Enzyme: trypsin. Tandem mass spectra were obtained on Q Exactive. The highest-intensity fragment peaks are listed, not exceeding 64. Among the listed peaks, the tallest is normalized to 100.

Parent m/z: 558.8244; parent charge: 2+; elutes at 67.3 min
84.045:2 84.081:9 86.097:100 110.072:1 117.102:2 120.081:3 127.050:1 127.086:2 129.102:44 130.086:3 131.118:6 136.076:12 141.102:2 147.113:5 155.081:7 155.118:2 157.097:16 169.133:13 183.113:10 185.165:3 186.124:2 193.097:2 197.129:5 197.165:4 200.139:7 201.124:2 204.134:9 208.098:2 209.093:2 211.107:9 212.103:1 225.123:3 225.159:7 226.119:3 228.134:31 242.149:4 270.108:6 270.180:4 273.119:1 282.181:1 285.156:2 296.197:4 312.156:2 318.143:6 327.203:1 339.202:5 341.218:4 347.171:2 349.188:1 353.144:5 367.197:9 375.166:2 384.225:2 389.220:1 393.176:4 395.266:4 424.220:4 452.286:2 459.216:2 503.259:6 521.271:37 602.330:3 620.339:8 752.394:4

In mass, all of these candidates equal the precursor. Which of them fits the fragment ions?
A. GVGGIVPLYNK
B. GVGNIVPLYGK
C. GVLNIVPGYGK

C, which is GVLNIVPGYGK. b and y ions matched in the spectrum: 4 for A, 4 for B and 9 for C.

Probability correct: 0.99
Explained peaks:
84.08 imm. K-17
86.10 imm. L/I
127.09 int. PG-28
129.10 a2
130.09 y1-17
136.08 imm. Y
147.11 y1
155.08 int. PG
157.10 b2
169.13 int. VP-28
186.12 y2-18
197.13 int. VP
200.14 int. LN-28
204.13 y2
228.13 int. LN
270.18 b3
318.14 int. PGY
327.20 int. VLN
341.22 int. LNI
349.19 y3-18
367.20 y3
375.17 int. PGYG
384.23 b4
424.22 y4
521.27 y5
620.34 y6